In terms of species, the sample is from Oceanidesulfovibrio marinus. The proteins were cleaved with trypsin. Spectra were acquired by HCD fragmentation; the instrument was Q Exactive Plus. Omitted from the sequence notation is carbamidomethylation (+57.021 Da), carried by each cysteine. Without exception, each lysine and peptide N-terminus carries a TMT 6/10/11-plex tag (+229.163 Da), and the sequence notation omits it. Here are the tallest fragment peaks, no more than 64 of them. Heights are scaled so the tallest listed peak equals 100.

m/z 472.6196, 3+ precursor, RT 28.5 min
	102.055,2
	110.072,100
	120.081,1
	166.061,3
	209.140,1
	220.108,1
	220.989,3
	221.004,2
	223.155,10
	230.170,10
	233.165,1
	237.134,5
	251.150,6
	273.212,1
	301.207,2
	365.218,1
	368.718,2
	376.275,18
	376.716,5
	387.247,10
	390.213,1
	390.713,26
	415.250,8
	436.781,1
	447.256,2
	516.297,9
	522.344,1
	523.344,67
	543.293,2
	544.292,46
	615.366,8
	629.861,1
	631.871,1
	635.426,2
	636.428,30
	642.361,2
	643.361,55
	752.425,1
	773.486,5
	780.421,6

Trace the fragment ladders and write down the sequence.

Precursor record: m/z 472.6196 | charge 3+ | neutral mass 1414.837 Da.

Reading from the C-terminal end, the y series starts at water plus a proton (19.018):
y1 376.275: +357.257 = K(+229.16)
y2 523.344: +147.069 = F
y3 636.428: +113.084 = L/I
y4 773.486: +137.058 = H
Difference between MH+ and the last y ion: 642.36 = a gap (residues unknown)

The b series is read from the N-terminus and starts from a proton (1.007):
b1 301.207: +300.200 = A with the terminal +229.16
b2 415.250: +114.043 = N
b3 544.292: +129.042 = E
b4 643.361: +99.069 = V
b5 780.421: +137.060 = H
MH+ - H2O - last b ion: 617.41 = a gap (residues unknown)

The matched sequence, ANEVHIFK, has a theoretical mass of 1414.834 Da. These steps cannot tell L from I.

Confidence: almost certain, 99%
Identified fragments:
- imm E, 102.055
- imm H, 110.072
- imm F, 120.081
- internal VH-CO, 209.140
- internal HI-CO, 223.155
- whole tag, 230.170
- internal VH, 237.134
- internal HI, 251.150
- a1, 273.212
- b1, 301.207
- y1, 376.275
- y4 2+, 387.247
- b5 2+, 390.713
- b2, 415.250
- y5 2+, 436.781
- b6 2+, 447.256
- a3, 516.297
- y2, 523.344
- b3, 544.292
- a4, 615.366
- y3, 636.428
- b4, 643.361
- a5, 752.425
- y4, 773.486
- b5, 780.421